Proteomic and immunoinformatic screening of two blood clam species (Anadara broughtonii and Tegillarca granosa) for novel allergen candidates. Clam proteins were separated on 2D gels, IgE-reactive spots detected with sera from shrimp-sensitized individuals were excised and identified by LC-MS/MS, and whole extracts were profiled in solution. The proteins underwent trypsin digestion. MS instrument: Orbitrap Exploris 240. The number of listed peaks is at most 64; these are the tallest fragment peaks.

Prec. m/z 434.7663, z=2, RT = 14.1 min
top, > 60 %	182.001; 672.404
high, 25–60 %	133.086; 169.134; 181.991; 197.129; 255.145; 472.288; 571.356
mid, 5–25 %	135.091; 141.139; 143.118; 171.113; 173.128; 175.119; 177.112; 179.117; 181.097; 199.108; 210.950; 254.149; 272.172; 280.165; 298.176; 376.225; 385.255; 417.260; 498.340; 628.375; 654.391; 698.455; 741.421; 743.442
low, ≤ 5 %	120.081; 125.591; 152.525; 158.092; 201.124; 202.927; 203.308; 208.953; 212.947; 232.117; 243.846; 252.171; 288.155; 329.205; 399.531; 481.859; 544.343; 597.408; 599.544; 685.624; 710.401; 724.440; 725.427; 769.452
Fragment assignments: 255.145 y2-NH3; 272.172 y2; 498.340 y4; 385.255 y3; 175.119 y1; 158.092 y1-NH3
Sequences that fit: {"LQELLPR": "50%", "LSPVISPR": "15%", "another sequence or form": "35%"}
Observed mass: 867.518 Da